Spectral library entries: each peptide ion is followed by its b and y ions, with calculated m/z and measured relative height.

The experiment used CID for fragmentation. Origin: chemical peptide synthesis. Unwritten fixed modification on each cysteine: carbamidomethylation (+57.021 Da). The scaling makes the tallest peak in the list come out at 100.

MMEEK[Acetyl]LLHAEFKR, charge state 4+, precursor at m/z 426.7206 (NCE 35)
175.119 1 y1
225.645 11 y3^2
263.088 5 b2
303.214 1 y2
392.131 1 b3
394.214 8 y6^2
395.236 4 y9^3
438.251 2 y10^3
450.756 12 y7^2
481.265 24 y11^3
507.298 12 y8^2
524.945 100 y12^3
592.351 4 y9^2
627.797 4 b10^2
650.362 1 y5
656.872 6 y10^2
691.279 1 b5
721.394 3 y11^2

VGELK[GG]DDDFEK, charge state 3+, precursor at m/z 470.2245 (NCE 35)
147.113 3 y1
157.097 7 b2
276.155 2 y2
286.140 10 b3
321.184 8 b5^2
327.142 2 y5^2
378.698 8 b6^2
384.656 4 y6^2
399.224 14 b4
423.224 14 y3
436.211 11 b7^2
493.725 4 b8^2
505.725 41 y7^2
538.251 20 y4
562.267 24 y8^2
567.259 5 b9^2
626.788 30 y9^2
631.780 5 b10^2
641.362 5 b5
653.278 15 y5
655.299 100 y10^2
756.389 1 b6
768.305 29 y6
871.416 1 b7

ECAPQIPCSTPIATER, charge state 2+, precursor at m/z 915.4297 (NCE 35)
405.209 2 y3
476.246 3 y4
586.229 1 b5
686.383 11 y6
699.313 24 b6
735.375 30 y13^2
770.893 10 y14^2
787.431 2 y7
874.463 2 y8
1131.546 100 y10
1144.476 3 b10
1244.630 5 y11
1354.613 1 b12
1425.650 1 b13
1469.742 5 y13

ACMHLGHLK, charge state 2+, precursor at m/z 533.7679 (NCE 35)
232.075 43 b2
260.197 21 y2
352.714 11 y6^2
363.116 7 b3
397.256 14 y3
404.173 21 b7^2
418.234 64 y7^2
454.277 82 y4
460.715 43 b8^2
498.249 54 y8^2
500.174 39 b4
567.361 54 y5
613.258 64 b5
670.280 18 b6
704.420 100 y6
807.339 50 b7
835.461 96 y7
920.423 86 b8

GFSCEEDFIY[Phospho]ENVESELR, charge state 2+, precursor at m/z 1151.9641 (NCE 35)
417.246 2 y3
504.278 12 y4
581.202 2 b5
633.320 22 y5
710.245 4 b6
732.389 8 y6
825.272 9 b7
846.432 22 y7
861.867 1 y13^2
926.388 2 y14^2
972.340 15 b8
975.474 31 y8
1006.403 4 y15^2
1049.919 10 y16^2
1085.424 30 b9
1123.453 3 y17^2
1218.504 100 y9
1328.454 15 b10
1331.588 29 y10
1457.497 9 b11
1478.656 27 y11
1571.540 6 b12
1593.683 20 y12
1670.608 14 b13
1722.726 5 y13
1799.651 9 b14
1851.768 3 y14
1886.683 2 b15

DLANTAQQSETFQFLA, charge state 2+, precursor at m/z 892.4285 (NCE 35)
300.155 10 b3
350.207 14 y3
414.198 10 b4
478.266 29 y4
515.246 19 b5
586.283 38 b6
625.334 29 y5
714.342 33 b7
726.382 52 y6
842.400 86 b8
855.425 100 y7
929.432 19 b9
942.457 52 y8
1058.475 48 b10
1070.515 38 y9
1159.523 38 b11
1198.574 57 y10
1269.611 24 y11
1306.591 43 b12
1370.659 14 y12
1434.650 43 b13
1484.702 14 y13
1581.718 19 b14

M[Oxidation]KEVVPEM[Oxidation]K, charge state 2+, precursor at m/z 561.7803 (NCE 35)
276.138 17 b2
294.148 18 y2
405.180 17 b3
488.263 2 y8^2
504.249 15 b4
520.244 100 y4
603.317 57 b5
619.312 23 y5
718.380 23 y6
829.412 20 b7
847.423 28 y7
976.448 3 b8

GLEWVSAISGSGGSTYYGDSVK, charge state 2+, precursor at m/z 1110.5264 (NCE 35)
333.213 1 y3
448.240 3 y4
486.235 3 b4
505.262 7 y5
585.303 10 b5
668.325 17 y6
672.335 4 b6
739.344 5 y15^2
743.372 12 b7
831.388 12 y7
856.456 28 b8
867.913 2 y18^2
932.436 46 y8
943.488 20 b9
960.952 9 y19^2
1000.510 4 b10
1019.468 10 y9
1025.474 2 y20^2
1076.490 14 y10
1087.542 15 b11
1133.511 33 y11
1144.563 4 b12
1201.585 5 b13
1220.543 18 y12
1277.564 55 y13
1288.617 10 b14
1364.596 100 y14
1389.664 4 b15
1477.681 32 y15
1548.718 14 y16
1552.728 9 b16
1635.750 38 y17
1715.791 10 b17
1734.818 6 y18
1772.813 2 b18
1887.840 5 b19
1974.872 2 b20

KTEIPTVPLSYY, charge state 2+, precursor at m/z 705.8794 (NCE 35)
345.145 8 y2
432.177 3 y3
433.753 1 b8^2
472.277 52 b4
490.295 2 b9^2
533.811 1 b10^2
615.342 24 b11^2
642.313 100 y5
670.377 3 b6
741.382 6 y6
769.445 100 b7
939.482 52 y8
979.582 10 b9
1052.566 1 y9
1066.614 13 b10
1229.678 5 b11

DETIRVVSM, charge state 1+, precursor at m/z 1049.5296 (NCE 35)
346.124 1 b3
591.328 2 y5
615.310 10 b5
704.412 3 y6
714.378 3 b6
805.460 30 y7
813.446 5 b7
900.479 7 b8
934.503 100 y8